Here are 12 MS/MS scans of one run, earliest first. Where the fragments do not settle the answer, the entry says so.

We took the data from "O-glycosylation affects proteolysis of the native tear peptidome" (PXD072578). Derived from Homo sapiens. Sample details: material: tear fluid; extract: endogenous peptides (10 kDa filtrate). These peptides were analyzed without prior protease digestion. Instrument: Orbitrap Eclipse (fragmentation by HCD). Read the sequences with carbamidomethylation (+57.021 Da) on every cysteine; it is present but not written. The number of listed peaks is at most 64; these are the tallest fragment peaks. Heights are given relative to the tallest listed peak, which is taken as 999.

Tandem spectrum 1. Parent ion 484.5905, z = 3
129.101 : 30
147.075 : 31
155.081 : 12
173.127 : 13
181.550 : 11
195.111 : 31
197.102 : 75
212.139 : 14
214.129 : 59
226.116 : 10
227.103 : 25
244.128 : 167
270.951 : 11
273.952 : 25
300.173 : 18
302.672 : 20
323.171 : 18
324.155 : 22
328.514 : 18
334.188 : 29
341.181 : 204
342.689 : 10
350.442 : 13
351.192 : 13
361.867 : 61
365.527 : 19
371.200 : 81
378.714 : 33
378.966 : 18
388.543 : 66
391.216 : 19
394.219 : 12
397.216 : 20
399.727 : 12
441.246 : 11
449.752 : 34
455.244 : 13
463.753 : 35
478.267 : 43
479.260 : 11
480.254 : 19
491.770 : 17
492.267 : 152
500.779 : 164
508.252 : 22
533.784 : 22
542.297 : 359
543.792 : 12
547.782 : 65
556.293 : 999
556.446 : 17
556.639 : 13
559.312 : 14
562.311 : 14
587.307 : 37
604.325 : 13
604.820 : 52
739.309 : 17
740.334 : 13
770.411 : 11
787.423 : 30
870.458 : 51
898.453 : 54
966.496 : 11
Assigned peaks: 147.08 y1 +Q, 244.13 y2 +P, 341.18 y3 +P, 214.13 b2 +GR, 302.67 b5(2+) +PHR, 399.73 b7(2+) +PP, 463.75 b8(2+) +Q, 492.27 b9(2+) +G, 556.29 b10(2+) +Q, 604.82 b11(2+) +P, 226.12 y2-H2O, 227.10 y2-NH3, 323.17 y3-H2O, 324.16 y3-NH3, 197.10 b2-NH3, 587.31 b5-NH3, 342.69 b6-NH3(2+), 391.22 b7-NH3(2+), 455.24 b8-NH3(2+), 966.50 b9-NH3, 547.78 b10-NH3(2+), 195.11 internal-PP, 508.25 internal-PPQGQ
Plausible peptides:
  GRPHRPPQGQPPQ	99%
Modified residues: none
Calculated mass: 1450.7542 Da

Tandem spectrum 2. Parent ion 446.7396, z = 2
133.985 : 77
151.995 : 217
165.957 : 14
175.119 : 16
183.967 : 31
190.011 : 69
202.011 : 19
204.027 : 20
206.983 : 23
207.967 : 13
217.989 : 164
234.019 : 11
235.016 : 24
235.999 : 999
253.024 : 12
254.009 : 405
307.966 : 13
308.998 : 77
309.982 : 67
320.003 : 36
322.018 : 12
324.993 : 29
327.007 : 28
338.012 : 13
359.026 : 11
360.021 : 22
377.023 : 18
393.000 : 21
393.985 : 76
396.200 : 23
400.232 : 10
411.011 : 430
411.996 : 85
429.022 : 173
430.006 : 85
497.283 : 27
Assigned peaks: 175.12 y1 +R, 400.23 y3 +QP, 497.28 y4 +P, 396.20 b4
Plausible peptides:
  (-17.03)-QGARPQPR	30%
  anything else	70%

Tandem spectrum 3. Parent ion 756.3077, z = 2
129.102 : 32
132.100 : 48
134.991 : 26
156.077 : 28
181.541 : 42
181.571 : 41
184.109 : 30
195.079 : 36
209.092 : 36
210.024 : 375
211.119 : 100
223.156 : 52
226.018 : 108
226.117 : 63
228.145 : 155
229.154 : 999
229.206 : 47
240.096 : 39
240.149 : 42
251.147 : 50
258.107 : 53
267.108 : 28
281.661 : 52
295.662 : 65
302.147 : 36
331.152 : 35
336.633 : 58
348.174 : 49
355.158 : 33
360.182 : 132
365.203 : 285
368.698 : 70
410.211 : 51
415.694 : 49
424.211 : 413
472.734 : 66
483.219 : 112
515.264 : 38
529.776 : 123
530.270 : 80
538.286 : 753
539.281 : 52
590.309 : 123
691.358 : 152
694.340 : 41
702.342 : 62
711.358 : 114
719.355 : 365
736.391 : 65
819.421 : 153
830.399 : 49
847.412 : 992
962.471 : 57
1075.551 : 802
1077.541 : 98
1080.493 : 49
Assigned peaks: no ion series assigned
Plausible peptides: no reliable match

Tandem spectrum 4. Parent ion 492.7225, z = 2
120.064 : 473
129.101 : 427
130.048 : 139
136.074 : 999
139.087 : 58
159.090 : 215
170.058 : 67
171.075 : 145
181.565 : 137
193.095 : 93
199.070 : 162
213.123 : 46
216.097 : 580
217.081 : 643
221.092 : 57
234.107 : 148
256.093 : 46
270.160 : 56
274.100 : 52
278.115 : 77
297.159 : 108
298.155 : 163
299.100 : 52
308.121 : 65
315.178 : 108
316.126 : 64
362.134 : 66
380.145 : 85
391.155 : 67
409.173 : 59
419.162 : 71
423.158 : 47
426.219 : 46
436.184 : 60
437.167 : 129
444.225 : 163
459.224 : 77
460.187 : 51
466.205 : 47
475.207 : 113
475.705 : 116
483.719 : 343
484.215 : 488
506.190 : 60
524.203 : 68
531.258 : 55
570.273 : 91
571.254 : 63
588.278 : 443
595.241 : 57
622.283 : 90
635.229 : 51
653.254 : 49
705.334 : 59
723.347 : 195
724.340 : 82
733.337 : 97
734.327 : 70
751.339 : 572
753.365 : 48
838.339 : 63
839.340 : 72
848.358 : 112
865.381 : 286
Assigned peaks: 120.06 y1 +T, 234.11 y2 +N, 315.18 b2 +KW, 444.23 b3 +E, 531.26 b4 +S, 588.28 b5 +G, 751.34 b6 +Y, 865.38 b7 +N, 216.10 y2-H2O, 217.08 y2-NH3, 380.15 y3-NH3, 436.18 y4-H2O, 437.17 y4-NH3, 524.20 y5-NH3, 653.25 y6-NH3, 838.34 y7-H2O, 298.16 b2-NH3, 426.22 b3-H2O, 570.27 b5-H2O, 571.25 b5-NH3, 733.34 b6-H2O, 734.33 b6-NH3, 848.36 b7-NH3, 723.35 a6, 483.72 precursor-H2O(2+), 484.22 precursor-NH3(2+), 193.10 internal-GY-CO, 221.09 internal-GY, 278.12 internal-YN, 308.12 internal-SGY, 316.13 internal-WE, 136.07 imm. Y, 159.09 imm. W
Plausible peptides:
  KWESGYNT	95%
Modified residues: none
Calculated mass: 983.4349 Da

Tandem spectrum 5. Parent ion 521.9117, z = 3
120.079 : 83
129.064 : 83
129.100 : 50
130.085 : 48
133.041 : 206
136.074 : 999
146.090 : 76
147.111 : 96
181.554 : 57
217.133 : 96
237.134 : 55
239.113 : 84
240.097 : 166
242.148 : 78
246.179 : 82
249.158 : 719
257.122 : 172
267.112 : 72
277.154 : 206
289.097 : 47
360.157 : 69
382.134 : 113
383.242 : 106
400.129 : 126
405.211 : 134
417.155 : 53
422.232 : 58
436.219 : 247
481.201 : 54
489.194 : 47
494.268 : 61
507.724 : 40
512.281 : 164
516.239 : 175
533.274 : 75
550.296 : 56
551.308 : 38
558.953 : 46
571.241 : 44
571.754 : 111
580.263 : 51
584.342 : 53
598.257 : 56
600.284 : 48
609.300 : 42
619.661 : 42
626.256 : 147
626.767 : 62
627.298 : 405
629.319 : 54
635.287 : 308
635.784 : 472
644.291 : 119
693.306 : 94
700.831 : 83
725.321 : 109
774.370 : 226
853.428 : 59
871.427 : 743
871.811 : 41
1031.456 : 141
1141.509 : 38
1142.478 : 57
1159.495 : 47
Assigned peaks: 147.11 y1 +K, 246.18 y2 +V, 383.24 y3 +H, 512.28 y4 +E, 627.30 y5 +D, 774.37 y6 +F, 871.43 y7 +P, 436.22 y7(2+), 1031.46 y8 +C, 516.24 y8(2+), 580.26 y9(2+) +Q, 644.29 y10(2+) +Q, 700.83 y11(2+) +L, 277.15 b2 +YL, 405.21 b3 +Q, 533.27 b4 +Q, 693.31 b5 +C, 129.10 y1-H2O, 130.09 y1-NH3, 494.27 y4-H2O, 609.30 y5-H2O, 853.43 y7-H2O, 507.72 y8-NH3(2+), 1141.51 y9-H2O, 1142.48 y9-NH3, 571.75 y9-NH3(2+), 635.29 y10-H2O(2+), 635.78 y10-NH3(2+), 249.16 a2, 237.13 internal-HV, 242.15 internal-LQ, 257.12 internal-QQ, 289.10 internal-QC, 360.16 internal-PFD, 382.13 internal-DEH, 417.16 internal-QQC, 481.20 internal-DEHV, 489.19 internal-PFDE, 626.26 internal-PFDEH, 725.32 internal-PFDEHV, 120.08 imm. F, 133.04 imm. C(cam), 136.07 imm. Y
Plausible peptides:
  YLQQCPFDEHVK	98%
Modified residues: only the fixed ones
Calculated mass: 1562.7188 Da

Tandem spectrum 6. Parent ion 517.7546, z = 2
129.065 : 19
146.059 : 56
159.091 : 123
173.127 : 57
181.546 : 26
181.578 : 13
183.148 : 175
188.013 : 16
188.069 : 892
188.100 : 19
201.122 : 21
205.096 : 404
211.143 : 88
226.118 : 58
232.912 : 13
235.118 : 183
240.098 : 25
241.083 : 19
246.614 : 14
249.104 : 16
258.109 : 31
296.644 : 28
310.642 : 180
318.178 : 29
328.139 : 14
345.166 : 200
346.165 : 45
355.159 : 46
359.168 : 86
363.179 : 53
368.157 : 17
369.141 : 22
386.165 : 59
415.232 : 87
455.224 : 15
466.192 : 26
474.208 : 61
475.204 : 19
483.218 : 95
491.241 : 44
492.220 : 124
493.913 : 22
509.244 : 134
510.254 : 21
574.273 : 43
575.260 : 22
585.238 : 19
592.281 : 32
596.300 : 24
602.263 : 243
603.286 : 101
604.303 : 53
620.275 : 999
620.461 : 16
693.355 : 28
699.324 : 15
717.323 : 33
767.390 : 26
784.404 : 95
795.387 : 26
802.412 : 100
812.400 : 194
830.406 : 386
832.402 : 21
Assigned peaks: 205.10 y1 +W, 318.18 y2 +L, 415.23 y3 +P, 235.12 b2 +HP, 363.18 b3 +Q, 492.22 b4 +E, 246.61 b4(2+), 620.28 b5 +Q, 310.64 b5(2+), 717.32 b6 +P, 359.17 b6(2+), 830.41 b7 +L, 345.17 b3-H2O, 474.21 b4-H2O, 602.26 b5-H2O, 699.32 b6-H2O, 812.40 b7-H2O, 592.28 a5, 802.41 a7, 509.24 precursor-NH3(2+), 183.15 internal-PL-CO, 211.14 internal-PL, 226.12 internal-PQ, 240.10 internal-QE-H2O, 258.11 internal-QE, 355.16 internal-PQE, 368.16 internal-QEQ-H2O, 386.17 internal-QEQ, 483.22 internal-PQEQ, 693.36 internal-PQEQPL, 159.09 imm. W
Plausible peptides:
  HPQEQPLW	95%
Modified residues: none
Calculated mass: 1033.4981 Da

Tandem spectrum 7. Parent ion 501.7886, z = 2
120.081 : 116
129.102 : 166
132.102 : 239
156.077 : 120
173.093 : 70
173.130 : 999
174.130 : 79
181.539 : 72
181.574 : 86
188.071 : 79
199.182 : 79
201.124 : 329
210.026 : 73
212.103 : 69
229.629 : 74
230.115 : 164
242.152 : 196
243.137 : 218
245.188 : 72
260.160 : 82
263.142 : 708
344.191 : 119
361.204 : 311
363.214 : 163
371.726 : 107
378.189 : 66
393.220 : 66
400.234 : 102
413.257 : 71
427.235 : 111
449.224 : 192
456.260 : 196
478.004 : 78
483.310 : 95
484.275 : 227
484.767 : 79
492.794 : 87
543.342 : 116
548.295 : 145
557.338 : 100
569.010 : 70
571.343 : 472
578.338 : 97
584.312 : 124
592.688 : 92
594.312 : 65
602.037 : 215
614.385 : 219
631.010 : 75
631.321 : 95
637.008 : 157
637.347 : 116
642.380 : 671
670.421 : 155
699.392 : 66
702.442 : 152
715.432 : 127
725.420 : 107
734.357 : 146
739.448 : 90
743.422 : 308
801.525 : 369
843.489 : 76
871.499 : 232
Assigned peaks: 132.10 y1 +L, 260.16 y2 +Q, 361.20 b3 +RGF, 229.63 b4(2+) +P, 571.34 b5 +L, 642.38 b6 +A, 743.42 b7 +T, 242.15 y2-H2O, 243.14 y2-NH3, 725.42 b7-H2O, 363.21 b7-H2O(2+), 427.24 b8-H2O(2+), 543.34 a5, 715.43 a7, 492.79 precursor-H2O(2+), 120.08 imm. F
Plausible peptides:
  RGFPLATQL	90%
Modified residues: none
Calculated mass: 1001.5658 Da

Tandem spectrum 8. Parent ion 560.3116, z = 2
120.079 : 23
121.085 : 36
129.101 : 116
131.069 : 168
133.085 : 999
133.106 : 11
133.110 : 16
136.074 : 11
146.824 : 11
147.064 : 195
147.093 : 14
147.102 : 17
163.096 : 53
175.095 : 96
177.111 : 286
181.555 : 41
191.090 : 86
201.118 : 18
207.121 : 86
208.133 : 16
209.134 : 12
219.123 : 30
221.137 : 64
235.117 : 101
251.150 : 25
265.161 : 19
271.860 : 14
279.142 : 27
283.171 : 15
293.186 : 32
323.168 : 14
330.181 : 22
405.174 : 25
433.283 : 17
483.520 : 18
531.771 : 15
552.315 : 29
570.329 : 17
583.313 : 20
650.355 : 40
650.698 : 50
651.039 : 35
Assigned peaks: no ion series assigned
Plausible peptides: unknown

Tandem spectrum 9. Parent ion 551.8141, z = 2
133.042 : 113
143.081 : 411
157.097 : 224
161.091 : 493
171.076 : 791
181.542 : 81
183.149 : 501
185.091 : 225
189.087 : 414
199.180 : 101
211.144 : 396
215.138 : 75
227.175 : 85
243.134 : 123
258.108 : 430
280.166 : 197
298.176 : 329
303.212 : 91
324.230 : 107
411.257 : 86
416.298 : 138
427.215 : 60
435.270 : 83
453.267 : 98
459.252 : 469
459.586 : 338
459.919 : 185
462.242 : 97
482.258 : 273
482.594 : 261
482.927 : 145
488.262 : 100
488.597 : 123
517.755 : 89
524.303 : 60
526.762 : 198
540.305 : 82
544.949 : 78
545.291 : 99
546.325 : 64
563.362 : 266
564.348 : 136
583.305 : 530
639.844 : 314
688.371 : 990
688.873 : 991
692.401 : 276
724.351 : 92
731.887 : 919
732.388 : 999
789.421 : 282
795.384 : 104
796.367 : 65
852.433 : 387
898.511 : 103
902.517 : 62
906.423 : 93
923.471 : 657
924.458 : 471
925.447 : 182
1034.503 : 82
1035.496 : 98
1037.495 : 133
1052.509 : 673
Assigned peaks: no ion series assigned
Plausible peptides: unknown

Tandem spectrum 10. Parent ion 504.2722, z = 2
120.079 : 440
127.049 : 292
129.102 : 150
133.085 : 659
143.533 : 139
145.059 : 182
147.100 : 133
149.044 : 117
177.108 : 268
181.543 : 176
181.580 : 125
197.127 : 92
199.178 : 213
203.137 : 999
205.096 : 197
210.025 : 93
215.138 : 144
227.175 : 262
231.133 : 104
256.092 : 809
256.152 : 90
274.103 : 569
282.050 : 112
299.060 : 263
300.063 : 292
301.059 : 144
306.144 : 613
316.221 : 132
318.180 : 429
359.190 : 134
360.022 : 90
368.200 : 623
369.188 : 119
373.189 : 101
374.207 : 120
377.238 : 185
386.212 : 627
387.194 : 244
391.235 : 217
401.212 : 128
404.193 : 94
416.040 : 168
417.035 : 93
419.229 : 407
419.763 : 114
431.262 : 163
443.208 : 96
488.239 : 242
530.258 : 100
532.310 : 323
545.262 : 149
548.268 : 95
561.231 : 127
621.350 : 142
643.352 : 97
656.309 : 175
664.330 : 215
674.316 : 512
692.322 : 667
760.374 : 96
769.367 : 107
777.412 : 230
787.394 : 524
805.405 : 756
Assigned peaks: 203.14 y2 +LA, 316.22 y3 +L, 621.35 y6 +TGF, 145.06 b2 +GS, 274.10 b3 +E, 387.19 b4 +I, 488.24 b5 +T, 545.26 b6 +G, 692.32 b7 +F, 805.41 b8 +L, 127.05 b2-H2O, 256.09 b3-H2O, 674.32 b7-H2O, 787.39 b8-H2O, 359.19 a4, 664.33 a7, 777.41 a8, 197.13 internal-IT-H2O, 199.18 internal-LL-CO, 205.10 internal-GF, 215.14 internal-IT, 227.18 internal-LL, 306.14 internal-TGF, 318.18 internal-GFL, 419.23 internal-ITGF, 431.26 internal-GFLL, 120.08 imm. F
Plausible peptides:
  GSEITGFLLA	98%
Modified residues: none
Calculated mass: 1006.5335 Da

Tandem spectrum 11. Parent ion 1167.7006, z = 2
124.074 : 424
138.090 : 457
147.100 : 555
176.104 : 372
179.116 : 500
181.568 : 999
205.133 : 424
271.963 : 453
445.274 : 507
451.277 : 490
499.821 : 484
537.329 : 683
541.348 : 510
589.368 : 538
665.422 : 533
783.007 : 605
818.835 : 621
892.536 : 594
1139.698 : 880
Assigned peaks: no ion series assigned
Plausible peptides: no peptide assigned

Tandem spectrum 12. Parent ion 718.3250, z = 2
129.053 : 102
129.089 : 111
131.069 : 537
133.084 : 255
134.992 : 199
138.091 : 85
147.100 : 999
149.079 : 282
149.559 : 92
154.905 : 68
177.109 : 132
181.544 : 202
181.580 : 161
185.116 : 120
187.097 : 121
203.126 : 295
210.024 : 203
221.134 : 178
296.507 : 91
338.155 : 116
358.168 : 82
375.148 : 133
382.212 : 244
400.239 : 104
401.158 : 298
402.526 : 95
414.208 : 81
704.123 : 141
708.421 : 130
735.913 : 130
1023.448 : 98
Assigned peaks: no ion series assigned
Plausible peptides: unidentified